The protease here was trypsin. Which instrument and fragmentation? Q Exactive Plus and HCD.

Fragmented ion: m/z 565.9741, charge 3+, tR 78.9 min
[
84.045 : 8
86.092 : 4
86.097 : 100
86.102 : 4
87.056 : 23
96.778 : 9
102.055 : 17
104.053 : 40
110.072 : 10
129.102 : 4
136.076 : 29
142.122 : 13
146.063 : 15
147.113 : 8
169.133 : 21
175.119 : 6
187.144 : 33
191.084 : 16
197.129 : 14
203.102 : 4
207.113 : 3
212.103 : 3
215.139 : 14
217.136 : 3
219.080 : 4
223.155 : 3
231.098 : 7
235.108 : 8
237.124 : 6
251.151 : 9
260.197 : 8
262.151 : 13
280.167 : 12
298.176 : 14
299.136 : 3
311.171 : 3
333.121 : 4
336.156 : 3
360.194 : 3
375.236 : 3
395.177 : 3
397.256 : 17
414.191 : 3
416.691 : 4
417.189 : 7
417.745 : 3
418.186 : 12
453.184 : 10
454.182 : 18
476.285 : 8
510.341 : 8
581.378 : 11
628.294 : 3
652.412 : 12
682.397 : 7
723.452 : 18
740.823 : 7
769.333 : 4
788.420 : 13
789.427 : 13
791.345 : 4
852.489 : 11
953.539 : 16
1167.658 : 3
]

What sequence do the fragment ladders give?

The precursor has m/z 565.9741 and charge 3+, which gives a neutral mass of 1694.900 Da.

Here is the y series, read from the C-terminus and starting from water plus a proton (19.018):
y1 147.113: +128.095 = K
y2 260.197: +113.084 = L/I
y3 397.256: +137.059 = H
y4 510.341: +113.085 = L/I
y5 581.378: +71.037 = A
y6 652.412: +71.034 = A
y7 723.452: +71.040 = A
y8 852.489: +129.037 = E
y9 953.539: +101.050 = T
y11 1167.658: +214.119 = a gap (could be L/I + T, in either order)
Last y ion to MH+: 528.25 = a stretch of undetermined residues

Here is the b series, read from the N-terminus and starting from a proton (1.007):
b2 219.080: +218.073 = a gap (could be A + M(+15.99), or M + S, in either order)
b3 333.121: +114.041 = N

Between the cleavages of b 333.121 and y 1167.658, by the precursor mass: 196.14 = a gap (could be P + V, in either order)

That gives [gap 218.073]N[gap 196.14][gap 214.119]TEAAALHLK; these steps do not settle the rest. L stands for leucine or isoleucine, which have the same mass.

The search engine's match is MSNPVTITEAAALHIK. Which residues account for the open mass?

218.073 = MS (calculated 218.073)
196.14 = PV (calculated 196.121)
214.119 = TI (calculated 214.132)
Total: 1694.903 Da calculated, 1694.900 Da from the precursor.

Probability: 99%
Fragment annotation: 84.045: imm. E-H2O, 86.097: imm. L/I, 87.056: imm. N, 102.055: imm. E, 104.053: imm. M, 110.072: imm. H, 129.102: y_1-H2O, 147.113: y_1, 169.133: internal-PV-CO, 187.144: internal-TI-CO, 191.084: a_2, 197.129: internal-PV, 203.102: internal-TE-CO, 212.103: internal-NP, 215.139: internal-TI, 219.080: b_2, 223.155: internal-LH-CO, 231.098: internal-TE, 251.151: internal-LH, 260.197: y_2, 280.167: internal-PVT-H2O, 298.176: internal-PVT, 299.136: internal-SNP, 311.171: internal-NPV, 333.121: b_3, 397.256: y_3, 417.745: y_8-H2O(2+), 510.341: y_4, 581.378: y_5, 652.412: y_6, 682.397: y_13(2+), 723.452: y_7, 852.489: y_8, 953.539: y_9, 1167.658: y_11